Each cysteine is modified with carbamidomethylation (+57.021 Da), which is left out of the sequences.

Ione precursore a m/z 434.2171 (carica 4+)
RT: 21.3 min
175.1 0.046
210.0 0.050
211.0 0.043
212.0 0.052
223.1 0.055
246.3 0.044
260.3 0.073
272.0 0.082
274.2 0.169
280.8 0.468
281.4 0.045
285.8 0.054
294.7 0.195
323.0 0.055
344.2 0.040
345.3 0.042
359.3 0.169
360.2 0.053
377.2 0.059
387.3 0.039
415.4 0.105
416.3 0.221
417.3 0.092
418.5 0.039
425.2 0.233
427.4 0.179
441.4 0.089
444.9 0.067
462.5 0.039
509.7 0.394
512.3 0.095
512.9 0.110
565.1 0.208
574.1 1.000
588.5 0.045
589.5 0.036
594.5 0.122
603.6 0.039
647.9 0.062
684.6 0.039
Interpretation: GKASPFEEDQNRDLK (confidence 0.99)
Monoisotopic mass: 1732.8380 Da; Precursor error: +0.7 ppm; Intensity explained: 41%; Backbone bonds with an ion: 6 of 14; From protein: Pumilio homolog 2 (PUM2, Q8TB72); Position in protein: 133-147; Precursor neutral mass: 1732.839 Da
Peak annotations: y2 +LK 260.3; y7^2+ 444.9; y8^2+ +E 509.7; y9^2+ +E 574.1; b4 344.2; b5 +P 441.4; b6 +F 588.5; b6^2+ 294.7; b7^2+ +E 359.3

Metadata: Organism of origin: Homo sapiens. FLAG immunoprecipitation of FLAG-tagged PUM1/PUM2 from human cells; proteomic analysis on an LTQ Orbitrap XL. Recorded for this sample: extract: FLAG immunoprecipitate. Digested with trypsin. Acquisition was done on LTQ Orbitrap XL. The fragment scans are low resolution (about ±0.5 m/z).